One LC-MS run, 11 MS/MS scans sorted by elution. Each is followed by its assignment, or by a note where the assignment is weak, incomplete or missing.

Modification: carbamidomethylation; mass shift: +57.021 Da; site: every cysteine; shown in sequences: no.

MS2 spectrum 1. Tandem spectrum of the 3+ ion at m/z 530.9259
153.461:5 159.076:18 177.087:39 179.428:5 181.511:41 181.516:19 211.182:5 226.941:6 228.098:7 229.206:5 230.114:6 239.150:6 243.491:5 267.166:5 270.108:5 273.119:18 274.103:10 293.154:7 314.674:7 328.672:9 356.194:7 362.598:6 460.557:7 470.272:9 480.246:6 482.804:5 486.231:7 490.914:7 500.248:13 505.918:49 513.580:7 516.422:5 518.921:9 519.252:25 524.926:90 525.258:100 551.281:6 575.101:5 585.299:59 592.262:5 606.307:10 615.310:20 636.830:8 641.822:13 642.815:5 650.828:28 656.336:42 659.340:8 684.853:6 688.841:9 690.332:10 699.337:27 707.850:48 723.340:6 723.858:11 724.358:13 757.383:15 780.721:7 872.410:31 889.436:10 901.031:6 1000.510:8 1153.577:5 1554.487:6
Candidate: unidentified

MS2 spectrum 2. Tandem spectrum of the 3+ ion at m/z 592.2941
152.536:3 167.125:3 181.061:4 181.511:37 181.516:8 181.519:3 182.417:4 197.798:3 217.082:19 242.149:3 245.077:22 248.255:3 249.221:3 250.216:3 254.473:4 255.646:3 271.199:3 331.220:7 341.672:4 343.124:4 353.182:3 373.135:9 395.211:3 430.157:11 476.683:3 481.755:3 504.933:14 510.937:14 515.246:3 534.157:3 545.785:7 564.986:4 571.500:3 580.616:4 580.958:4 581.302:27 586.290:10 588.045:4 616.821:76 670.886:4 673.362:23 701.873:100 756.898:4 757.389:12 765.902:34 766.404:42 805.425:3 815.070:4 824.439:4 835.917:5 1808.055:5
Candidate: no reliable match

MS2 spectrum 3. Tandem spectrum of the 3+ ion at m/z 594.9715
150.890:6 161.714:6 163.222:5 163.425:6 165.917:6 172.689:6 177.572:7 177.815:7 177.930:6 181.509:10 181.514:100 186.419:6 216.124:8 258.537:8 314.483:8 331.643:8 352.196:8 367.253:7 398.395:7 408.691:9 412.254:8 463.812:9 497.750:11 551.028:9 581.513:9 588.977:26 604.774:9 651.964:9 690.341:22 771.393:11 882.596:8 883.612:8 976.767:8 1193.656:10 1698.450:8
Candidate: unassigned

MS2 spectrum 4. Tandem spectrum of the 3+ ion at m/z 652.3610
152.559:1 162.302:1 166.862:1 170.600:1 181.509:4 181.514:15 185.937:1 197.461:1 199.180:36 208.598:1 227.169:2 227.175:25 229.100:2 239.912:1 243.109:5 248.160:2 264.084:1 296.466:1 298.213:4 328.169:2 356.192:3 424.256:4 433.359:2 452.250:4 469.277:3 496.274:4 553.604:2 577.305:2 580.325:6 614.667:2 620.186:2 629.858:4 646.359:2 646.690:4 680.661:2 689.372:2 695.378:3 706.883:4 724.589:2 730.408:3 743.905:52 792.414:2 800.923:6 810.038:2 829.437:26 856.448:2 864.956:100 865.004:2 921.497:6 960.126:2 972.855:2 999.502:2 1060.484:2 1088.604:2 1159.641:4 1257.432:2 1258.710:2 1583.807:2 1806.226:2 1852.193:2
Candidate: LIANGGRIAERPGVGDFGR
Estimated confidence: 60%
Fragment ions: {"199.180": "a2", "227.175": "b2", "243.109": "int. ANG", "298.213": "b3", "452.250": "b5-NH3", "469.277": "b5", "614.667": "y18(3+)", "646.359": "precursor-H2O(3+)", "646.690": "precursor-NH3(3+)", "706.883": "y13-NH3(2+)", "743.905": "y14(2+)", "829.437": "y16(2+)", "856.448": "y17-NH3(2+)", "864.956": "y17(2+)", "921.497": "y18(2+)"}

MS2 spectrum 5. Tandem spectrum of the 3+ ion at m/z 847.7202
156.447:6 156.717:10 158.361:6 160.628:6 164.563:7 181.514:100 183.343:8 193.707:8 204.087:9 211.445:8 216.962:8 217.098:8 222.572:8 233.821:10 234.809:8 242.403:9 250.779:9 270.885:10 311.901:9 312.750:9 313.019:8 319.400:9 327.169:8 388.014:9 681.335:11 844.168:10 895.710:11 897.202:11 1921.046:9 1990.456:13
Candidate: no confident match

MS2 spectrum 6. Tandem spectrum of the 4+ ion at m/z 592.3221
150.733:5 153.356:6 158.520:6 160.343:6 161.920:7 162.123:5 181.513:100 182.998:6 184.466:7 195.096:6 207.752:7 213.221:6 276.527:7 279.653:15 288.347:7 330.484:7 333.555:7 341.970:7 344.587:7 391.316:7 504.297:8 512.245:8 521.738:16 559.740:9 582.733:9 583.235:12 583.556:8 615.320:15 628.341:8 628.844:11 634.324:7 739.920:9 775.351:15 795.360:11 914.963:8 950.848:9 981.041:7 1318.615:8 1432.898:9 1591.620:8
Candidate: QAEPPPPPKQPVLVLCGPSAAGR
Estimated confidence: 60%
Fragment ions: {"279.653": "y6(2+)", "615.320": "y7", "739.920": "b14(2+)", "775.351": "y8"}

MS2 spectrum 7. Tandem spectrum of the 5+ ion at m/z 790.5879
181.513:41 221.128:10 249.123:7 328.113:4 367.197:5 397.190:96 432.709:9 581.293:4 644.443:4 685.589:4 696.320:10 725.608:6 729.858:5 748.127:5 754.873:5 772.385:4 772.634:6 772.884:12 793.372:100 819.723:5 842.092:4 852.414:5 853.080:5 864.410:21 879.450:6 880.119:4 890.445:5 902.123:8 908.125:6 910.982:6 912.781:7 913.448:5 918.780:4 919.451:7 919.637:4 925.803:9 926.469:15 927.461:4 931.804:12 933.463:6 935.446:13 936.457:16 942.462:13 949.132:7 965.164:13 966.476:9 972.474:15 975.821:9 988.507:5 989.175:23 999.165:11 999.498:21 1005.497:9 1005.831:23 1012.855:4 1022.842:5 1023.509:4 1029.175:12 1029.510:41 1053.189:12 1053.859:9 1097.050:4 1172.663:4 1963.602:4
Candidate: no confident match

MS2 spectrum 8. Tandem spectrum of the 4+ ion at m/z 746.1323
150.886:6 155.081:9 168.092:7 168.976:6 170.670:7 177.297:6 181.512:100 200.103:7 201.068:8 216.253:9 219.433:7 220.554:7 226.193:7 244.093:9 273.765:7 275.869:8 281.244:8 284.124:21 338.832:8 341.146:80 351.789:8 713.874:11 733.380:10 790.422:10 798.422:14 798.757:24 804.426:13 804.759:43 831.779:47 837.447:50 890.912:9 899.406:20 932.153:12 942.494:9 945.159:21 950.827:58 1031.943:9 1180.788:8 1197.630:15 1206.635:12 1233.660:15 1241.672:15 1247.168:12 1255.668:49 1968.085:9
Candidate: unidentified

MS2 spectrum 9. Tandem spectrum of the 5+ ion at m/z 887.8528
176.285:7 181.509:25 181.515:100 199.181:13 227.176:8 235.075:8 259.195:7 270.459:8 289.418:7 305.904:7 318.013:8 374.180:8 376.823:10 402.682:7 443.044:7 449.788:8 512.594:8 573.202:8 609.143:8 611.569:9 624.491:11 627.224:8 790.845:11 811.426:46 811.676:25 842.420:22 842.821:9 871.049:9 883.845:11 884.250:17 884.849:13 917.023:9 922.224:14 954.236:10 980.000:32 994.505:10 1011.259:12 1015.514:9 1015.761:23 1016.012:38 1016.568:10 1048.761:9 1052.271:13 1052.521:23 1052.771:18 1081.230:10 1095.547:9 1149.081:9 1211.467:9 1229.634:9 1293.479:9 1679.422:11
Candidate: not identified

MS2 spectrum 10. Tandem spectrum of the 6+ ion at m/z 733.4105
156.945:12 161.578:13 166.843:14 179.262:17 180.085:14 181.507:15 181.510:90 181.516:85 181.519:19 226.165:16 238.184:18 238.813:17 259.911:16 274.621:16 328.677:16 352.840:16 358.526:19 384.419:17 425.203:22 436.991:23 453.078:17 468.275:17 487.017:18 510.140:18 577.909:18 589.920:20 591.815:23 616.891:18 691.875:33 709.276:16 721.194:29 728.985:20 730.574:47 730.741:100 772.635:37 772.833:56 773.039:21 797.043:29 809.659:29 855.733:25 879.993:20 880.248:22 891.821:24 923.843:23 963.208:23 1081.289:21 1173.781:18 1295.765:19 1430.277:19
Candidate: [-17.0265]-QLEALNTKPPGELLRALMLLHSYTLVKSLIAINDHTTAAR
Estimated confidence: 25%
Fragment ions: {"328.677": "y6(2+)", "425.203": "b4", "591.815": "y11(2+)", "691.875": "y13(2+)", "730.574": "precursor-NH3(6+)", "730.741": "precursor-NH3(6+) M+1", "891.821": "b24(3+)"}

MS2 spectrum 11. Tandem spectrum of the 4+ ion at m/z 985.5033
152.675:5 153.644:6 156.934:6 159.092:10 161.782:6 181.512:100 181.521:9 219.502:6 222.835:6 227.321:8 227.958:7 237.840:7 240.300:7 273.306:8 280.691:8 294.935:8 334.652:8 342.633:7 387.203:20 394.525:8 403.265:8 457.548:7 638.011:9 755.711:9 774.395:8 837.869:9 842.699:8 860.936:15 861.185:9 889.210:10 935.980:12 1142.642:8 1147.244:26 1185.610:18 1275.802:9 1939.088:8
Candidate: unknown

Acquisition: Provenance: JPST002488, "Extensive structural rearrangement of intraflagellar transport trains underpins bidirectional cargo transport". Taxon: Chlamydomonas reinhardtii. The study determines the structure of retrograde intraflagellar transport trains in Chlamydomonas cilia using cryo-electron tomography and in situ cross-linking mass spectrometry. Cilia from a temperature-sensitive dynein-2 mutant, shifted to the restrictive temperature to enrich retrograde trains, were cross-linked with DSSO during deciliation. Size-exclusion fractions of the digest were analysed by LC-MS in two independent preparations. Conditions of this sample: strain: CC-4422 (dhc1b-3, mt+); genotype: dhc1b-3 temperature-sensitive dynein-2 heavy chain mutant; material: cilia; treatment: 34 °C for 10 hours, in situ DSSO cross-linking; medium: Tris-acetate-phosphate (TAP); extract: DSSO cross-linked peptides, size exclusion chromatography fraction; fraction: SEC A3. Digestion was done with trypsin. Run on Orbitrap Eclipse.